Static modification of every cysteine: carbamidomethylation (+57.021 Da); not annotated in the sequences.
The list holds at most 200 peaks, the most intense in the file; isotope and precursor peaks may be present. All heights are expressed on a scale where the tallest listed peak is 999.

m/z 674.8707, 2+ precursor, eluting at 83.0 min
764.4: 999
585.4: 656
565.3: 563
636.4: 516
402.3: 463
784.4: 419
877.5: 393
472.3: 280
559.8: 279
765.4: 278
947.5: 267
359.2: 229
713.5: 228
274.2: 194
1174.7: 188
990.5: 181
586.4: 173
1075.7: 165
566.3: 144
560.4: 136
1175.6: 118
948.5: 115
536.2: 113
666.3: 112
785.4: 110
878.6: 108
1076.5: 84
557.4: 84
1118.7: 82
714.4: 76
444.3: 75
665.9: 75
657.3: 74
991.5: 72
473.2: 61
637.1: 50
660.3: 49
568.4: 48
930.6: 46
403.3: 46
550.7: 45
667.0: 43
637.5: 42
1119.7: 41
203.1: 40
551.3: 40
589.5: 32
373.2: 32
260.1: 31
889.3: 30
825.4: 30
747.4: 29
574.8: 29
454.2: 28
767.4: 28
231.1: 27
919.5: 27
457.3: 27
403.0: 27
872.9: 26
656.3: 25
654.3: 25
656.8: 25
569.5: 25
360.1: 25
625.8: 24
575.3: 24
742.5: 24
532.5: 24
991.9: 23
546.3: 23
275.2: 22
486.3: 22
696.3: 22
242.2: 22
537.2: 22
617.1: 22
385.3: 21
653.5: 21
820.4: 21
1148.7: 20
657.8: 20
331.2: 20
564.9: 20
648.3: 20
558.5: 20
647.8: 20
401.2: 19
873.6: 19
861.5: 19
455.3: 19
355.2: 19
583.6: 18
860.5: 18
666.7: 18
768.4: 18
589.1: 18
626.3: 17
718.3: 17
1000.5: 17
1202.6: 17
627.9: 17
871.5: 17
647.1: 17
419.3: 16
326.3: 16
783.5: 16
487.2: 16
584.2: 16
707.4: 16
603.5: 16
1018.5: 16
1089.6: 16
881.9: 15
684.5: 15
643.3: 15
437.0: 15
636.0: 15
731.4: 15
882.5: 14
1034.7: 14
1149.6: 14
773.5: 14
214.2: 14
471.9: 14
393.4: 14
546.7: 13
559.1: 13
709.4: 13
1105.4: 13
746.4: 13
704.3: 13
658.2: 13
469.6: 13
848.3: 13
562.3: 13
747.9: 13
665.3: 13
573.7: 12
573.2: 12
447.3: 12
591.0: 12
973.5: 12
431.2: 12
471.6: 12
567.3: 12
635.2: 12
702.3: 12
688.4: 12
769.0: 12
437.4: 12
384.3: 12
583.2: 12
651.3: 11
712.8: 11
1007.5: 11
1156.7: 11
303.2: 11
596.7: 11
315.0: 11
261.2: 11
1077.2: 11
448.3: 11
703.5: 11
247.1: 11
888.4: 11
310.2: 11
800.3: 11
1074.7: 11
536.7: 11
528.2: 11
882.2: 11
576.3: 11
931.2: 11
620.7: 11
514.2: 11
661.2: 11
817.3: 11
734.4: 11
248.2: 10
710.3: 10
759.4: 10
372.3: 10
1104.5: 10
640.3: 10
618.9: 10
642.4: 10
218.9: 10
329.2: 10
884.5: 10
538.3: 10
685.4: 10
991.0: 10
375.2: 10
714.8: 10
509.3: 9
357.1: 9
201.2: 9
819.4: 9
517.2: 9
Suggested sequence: VMQLIQAYQVR
Assignment confidence: 99%
Calculated monoisotopic mass: 1347.7333 Da
Cleavages seen: 9 of 10
Protein match: 2-oxoglutarate dehydrogenase, mitochondrial (AB1Y20_005154, A0AB34J521)
Protein's organism: Prymnesium parvum
Observed mass: 1347.727 Da
Residues the ladder does not order: V1-M2
Peak annotations:
764.4 → y6
585.4 → b5
565.3 → y4
636.4 → y5
402.3 → y3
784.4 → b7
877.5 → y7
472.3 → b4
559.8 → y9++
765.4 → y6 isotope
947.5 → b8
359.2 → b3
713.5 → b6
274.2 → y2
1174.7 → b10
990.5 → y8
586.4 → b5 isotope
1075.7 → b9
566.3 → y4 isotope
1175.6 → b10 isotope
948.5 → b8 isotope
785.4 → b7 isotope
878.6 → y7 isotope
1076.5 → b9 isotope
1118.7 → y9
714.4 → b6 isotope
444.3 → a4
473.2 → b4 isotope
568.4 → b5-NH3
930.6 → b8-NH3
1119.7 → y9 isotope
203.1 → a2
747.4 → y6-NH3
454.2 → b4-H2O
767.4 → b7-NH3
231.1 → b2
919.5 → a8
360.1 → b3 isotope
385.3 → y3-NH3
331.2 → a3
768.4 → b7-NH3 isotope

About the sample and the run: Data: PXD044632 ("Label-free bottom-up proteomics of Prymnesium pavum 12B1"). The sample was prepared from Prymnesium parvum. The sample: strain: 12B1; material: lyophilized cell pellet; extract: tryptic peptides (urea/SDS lysate). Proteins were proteolysed with trypsin. Fragmentation: CID; instrument: Orbitrap Fusion. Fragment tolerance: 0.5 m/z.